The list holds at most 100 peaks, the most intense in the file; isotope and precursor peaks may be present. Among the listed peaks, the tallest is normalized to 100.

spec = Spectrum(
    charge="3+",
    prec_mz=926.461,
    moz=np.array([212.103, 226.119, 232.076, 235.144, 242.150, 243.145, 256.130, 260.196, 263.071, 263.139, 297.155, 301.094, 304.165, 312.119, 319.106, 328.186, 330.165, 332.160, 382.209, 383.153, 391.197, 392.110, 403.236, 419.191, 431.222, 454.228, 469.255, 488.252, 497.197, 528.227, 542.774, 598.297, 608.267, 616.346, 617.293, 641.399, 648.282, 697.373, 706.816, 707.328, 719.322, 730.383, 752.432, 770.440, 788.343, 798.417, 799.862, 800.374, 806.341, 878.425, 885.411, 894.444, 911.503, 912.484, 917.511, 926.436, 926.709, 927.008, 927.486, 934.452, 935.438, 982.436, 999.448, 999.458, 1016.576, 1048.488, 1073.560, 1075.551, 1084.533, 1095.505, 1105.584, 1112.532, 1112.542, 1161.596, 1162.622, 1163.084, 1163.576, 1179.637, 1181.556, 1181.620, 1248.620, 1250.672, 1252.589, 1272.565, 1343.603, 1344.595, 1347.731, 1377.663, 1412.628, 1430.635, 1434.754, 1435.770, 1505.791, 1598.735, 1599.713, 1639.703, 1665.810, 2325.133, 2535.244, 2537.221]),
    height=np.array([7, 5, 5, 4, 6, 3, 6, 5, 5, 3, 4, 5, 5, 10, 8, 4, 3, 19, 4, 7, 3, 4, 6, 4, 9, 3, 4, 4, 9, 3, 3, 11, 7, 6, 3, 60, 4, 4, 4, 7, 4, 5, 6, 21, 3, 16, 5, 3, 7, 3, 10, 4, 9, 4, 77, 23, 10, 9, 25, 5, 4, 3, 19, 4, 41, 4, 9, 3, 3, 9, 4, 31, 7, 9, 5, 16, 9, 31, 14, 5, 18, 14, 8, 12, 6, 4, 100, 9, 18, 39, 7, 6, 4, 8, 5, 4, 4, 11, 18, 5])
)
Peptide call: [-17.0265]-QAEANKPYGGIC[+57.0215]ASPAYVFEPNGLLK (near certain)
Modifications: cyclisation to pyroglutamate on the N-terminus and carbamidomethylation on C12
Chemical formula: C126H189N31O38S
Share of listed intensity explained: 60%
Cleavages seen: 16 of 25
Residues whose order the peaks leave open: Q1-E3, K6-Y8, P21-L24, L25-K26
Annotated peaks: 212.103 -> internal PN, 232.076 -> internal C[+57.0215]A, 235.144 -> internal YV-CO, 243.145 -> internal NK, 256.130 -> internal ASP, 260.196 -> y2, 263.139 -> internal YV, 301.094 -> internal C[+57.0215]AS-H2O, 312.119 -> b3, 319.106 -> internal C[+57.0215]AS, 332.160 -> internal PAY, 382.209 -> internal PNGL, 383.153 -> b4, 391.197 -> internal YGGI, 419.191 -> internal SPAY, 488.252 -> internal PYGGI, 497.197 -> b5, 608.267 -> b6-NH3, 641.399 -> y6, 648.282 -> internal PYGGIC[+57.0215], 706.816 -> b14-H2O²⁺, 752.432 -> y7-H2O, 770.440 -> y7, 799.862 -> b16²⁺, 885.411 -> b8, 917.511 -> y8, 982.436 -> b10-NH3, 999.448 -> b10, 1016.576 -> y9, 1084.533 -> a11, 1095.505 -> b11-NH3, 1112.542 -> b11, 1162.622 -> y10-NH3, 1179.637 -> y10, 1250.672 -> y11, 1272.565 -> b12, 1343.603 -> b13, 1347.731 -> y12, 1412.628 -> b14-H2O, 1430.635 -> b14, 1434.754 -> y13, 1505.791 -> y14, 1598.735 -> b16, 1665.810 -> y15

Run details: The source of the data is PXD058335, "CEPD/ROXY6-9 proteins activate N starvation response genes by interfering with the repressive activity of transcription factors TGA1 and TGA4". The analysed material came from Arabidopsis thaliana. Sample details: strain: Col-0; material: root; treatment: biotin 150 µM, 1 h; extract: streptavidin pull-down of biotinylated proteins. The digestion used trypsin. The peptides were measured on Q Exactive HF. Multiply charged fragments may be listed at their singly charged m/z, since the data were charge-deconvoluted.